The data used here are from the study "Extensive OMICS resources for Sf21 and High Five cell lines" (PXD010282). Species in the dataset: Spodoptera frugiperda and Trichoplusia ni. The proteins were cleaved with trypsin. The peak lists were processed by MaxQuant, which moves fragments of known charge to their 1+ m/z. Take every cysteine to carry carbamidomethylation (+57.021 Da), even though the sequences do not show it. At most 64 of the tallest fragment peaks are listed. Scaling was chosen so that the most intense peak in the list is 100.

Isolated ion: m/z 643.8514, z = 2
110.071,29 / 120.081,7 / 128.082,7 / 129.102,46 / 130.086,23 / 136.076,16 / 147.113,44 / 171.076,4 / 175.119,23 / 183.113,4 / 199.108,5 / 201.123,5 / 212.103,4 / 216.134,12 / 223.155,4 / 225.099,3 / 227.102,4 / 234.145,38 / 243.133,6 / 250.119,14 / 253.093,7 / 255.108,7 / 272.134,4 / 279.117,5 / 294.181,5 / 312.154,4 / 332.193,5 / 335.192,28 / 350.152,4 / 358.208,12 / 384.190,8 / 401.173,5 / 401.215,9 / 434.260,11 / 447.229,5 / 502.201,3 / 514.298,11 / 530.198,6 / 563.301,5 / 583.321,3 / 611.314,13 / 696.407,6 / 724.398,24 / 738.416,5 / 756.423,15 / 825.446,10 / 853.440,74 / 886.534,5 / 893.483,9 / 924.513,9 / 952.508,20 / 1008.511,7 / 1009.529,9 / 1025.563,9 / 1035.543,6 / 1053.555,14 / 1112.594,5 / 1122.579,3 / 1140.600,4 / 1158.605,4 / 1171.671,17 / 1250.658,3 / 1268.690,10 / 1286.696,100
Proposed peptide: DREPLLEVTSK - firm
Share of listed intensity explained: 67%
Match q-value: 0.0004
Neutral mass: 1285.688 Da
Residues whose order the peaks leave open: P4-L5
Peak annotations:
ion	m/z
prec	1286.696
b(7)	853.440
y(1)-H2O	129.102
y(1)	147.113
y(2)	234.145
y(3)	335.192
b(6)	724.398
y(1)-NH3	130.086
b(8)	952.508
y(10)	1171.671
b(9)	1053.555
b(5)	611.314
y(2)-H2O	216.134
y(4)	434.260
a(7)	825.446
a(9)	1025.563
a(8)	924.513
b(2)-NH3	255.108
b(9)-H2O	1035.543
internal LE	243.133
a(6)	696.407
internal VT	201.123
b(3)	401.173
internal EP-CO	199.108
y(5)	563.301
internal VT-H2O	183.113
b(2)	272.134
internal EP	227.102
a(5)	583.321
b(10)-H2O	1122.579